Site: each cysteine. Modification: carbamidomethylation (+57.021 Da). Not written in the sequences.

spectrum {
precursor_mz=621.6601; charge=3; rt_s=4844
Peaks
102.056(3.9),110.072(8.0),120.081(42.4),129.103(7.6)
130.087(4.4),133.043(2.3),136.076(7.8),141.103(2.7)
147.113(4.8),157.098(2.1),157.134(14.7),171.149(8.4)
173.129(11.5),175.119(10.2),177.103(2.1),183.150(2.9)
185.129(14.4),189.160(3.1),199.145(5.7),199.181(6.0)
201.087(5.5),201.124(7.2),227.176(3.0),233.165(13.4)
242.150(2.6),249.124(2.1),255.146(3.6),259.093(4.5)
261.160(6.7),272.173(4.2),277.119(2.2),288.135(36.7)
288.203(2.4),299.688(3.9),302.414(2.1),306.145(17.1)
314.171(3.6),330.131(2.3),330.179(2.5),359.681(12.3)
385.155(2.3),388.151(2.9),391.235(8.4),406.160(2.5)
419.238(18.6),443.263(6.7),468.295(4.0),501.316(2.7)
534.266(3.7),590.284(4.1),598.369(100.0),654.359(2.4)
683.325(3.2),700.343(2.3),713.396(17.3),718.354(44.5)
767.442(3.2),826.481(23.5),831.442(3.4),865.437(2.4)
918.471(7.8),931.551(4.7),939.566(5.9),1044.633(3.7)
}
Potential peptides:
  LAEEFLK(gg)SLPSDFPR [99%]
Mods: a diglycine remnant of ubiquitin on K7; Theoretical neutral mass: 1861.9574 Da; Precursor mass error: +0.6 ppm; Explained intensity: 36%; Cleavages seen: 10 of 14; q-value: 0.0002; Taxon: Homo sapiens; Observed mass: 1861.958 Da; Stretches of unproven order: L1-A2, E4-F5, L6-K7, P10-S11
Labelled peaks: Imm-E = 102.056; Imm-F = 120.081; a2 = 157.134; y1 = 175.119; b2 = 185.129; y2-NH3 = 255.146; y2 = 272.173; b3 = 314.171; int. AEE = 330.131; y6++ = 359.681; int. EEF-H2O = 388.151; int. EEF = 406.160; y3 = 419.238; int. LK(gg)S = 443.263; y4 = 534.266; b5 = 590.284; y6-H2O = 700.343; y6 = 718.354; y7 = 831.442; y8 = 918.471

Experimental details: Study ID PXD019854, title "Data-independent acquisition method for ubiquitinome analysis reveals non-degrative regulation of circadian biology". The sample was sourced from Homo sapiens. Sample details: strain: U2OS; material: cells; treatment: MG132 (proteasome inhibitor); dose: 10 µM; time: 4 h; medium: DMEM with 10% fetal bovine serum; extract: diGly (K-ε-GG) antibody enrichment; fraction: pool P1. Proteins were cut into peptides with trypsin. The fragmentation method was HCD, and the measurements were made on Q Exactive.